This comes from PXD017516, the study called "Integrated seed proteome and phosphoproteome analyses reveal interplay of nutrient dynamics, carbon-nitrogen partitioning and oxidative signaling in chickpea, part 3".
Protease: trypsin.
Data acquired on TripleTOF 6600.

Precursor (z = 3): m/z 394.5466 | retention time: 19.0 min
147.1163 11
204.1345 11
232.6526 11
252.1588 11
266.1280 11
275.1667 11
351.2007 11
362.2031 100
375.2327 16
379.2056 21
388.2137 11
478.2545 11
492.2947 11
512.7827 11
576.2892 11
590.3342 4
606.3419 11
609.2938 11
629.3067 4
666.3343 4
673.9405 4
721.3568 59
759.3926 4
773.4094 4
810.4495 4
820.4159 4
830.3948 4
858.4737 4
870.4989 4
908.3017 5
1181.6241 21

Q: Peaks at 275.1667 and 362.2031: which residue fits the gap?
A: A residue mass of 87.0320, that of serine (S), matches the observed gap of 87.0364.

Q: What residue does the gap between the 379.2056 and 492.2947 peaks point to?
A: The distance between the peaks is 113.0891, which fits the residue mass of leucine or isoleucine (L/I), 113.0841.

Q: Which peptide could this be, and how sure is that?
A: GAHLINDVSAGK
Confidence: 99%
Alternatives: none

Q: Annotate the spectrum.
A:
| m/z | ion |
|---|---|
| 204.1345 | y2 |
| 266.1280 | b3 |
| 275.1667 | y3 |
| 362.2031 | y4 |
| 379.2056 | b4 |
| 492.2947 | b5 |
| 576.2892 | y6 |
| 606.3419 | b6 |
| 721.3568 | b7 |
| 820.4159 | b8 |
| 1181.6241 | precursor |

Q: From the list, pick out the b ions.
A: b3, b4, b5, b6, b7 and b8.

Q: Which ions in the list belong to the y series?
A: y2, y3, y4 and y6.

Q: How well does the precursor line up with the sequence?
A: Theoretical m/z 394.5473; mass error -1.7 ppm.